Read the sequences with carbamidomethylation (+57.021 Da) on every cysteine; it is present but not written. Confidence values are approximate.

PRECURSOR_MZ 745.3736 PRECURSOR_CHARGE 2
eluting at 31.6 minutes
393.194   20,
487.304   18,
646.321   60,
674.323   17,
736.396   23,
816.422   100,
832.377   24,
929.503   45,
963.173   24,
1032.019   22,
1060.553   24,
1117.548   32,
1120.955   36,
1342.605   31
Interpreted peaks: 646.321 = y6; 674.323 = b7; 816.422 = y8; 929.503 = y9; 1060.553 = y10; 1117.548 = y11
Top candidate: TAAEGMLAVAQNEGK
Confidence in the match: 0.90
Competing matches: none in contention
Modifications: none
Elemental formula: C61H104N18O23S
Calculated monoisotopic mass: 1488.7242 Da
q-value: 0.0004
Protein: Elongation factor Ts, mitochondrial (EFTS, Q5XF75)

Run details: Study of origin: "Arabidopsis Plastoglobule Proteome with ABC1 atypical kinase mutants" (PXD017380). The biological source of the sample is Arabidopsis thaliana. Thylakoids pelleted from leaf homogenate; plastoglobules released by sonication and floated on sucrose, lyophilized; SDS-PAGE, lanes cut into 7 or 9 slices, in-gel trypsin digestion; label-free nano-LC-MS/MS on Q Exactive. Experimental condition: strain: Col-0; time: 2.5 weeks growth; medium: soil, 16 hour photoperiod. The protease used was trypsin. Recorded on Q Exactive.